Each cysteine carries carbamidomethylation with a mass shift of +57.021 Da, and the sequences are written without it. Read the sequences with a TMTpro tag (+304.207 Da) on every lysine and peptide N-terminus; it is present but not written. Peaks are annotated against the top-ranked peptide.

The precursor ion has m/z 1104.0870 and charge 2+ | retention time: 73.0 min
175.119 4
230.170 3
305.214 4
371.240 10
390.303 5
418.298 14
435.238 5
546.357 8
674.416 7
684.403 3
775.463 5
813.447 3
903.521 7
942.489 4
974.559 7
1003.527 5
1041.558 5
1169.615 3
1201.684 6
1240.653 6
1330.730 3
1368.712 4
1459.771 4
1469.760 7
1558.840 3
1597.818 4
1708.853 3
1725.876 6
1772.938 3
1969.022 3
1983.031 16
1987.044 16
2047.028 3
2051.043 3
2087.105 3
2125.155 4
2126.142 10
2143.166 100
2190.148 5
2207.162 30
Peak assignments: 175.119 y1; 305.214 cleaved tag; 371.240 y3-CH4SO; 390.303 a1; 418.298 b1; 435.238 y3; 546.357 b2; 674.416 b3; 684.403 y6-CH4SO; 775.463 b4; 813.447 y7-CH4SO; 903.521 b5; 942.489 y8-CH4SO; 974.559 b6; 1041.558 y9-CH4SO; 1169.615 y10-CH4SO; 1201.684 b8; 1240.653 y11-CH4SO; 1330.730 b9; 1368.712 y12-CH4SO; 1459.771 b10; 1469.760 y13-CH4SO; 1558.840 b11; 1597.818 y14-CH4SO; 1725.876 y15-CH4SO; 1772.938 b13; 2207.162 precursor
Peptide: LQQTQAQVEEVVDIM(+15.99)R
Confidence in the match: secure, 99%
Chemical formula: C87[13C]7H160N24[15N]2O32S
Monoisotopic mass: 2206.1588 Da
Cleavages seen: 12 of 15
Organism: Rattus norvegicus
Measured neutral mass: 2206.159 Da
Order not shown by the fragments: Q7-V8, V12-D13, I14-M15

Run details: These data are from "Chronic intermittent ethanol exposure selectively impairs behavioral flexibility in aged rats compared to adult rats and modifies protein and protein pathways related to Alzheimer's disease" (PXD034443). The origin of the sample is Rattus norvegicus. Cleavage enzyme: trypsin. Instrument of acquisition: Q Exactive HF.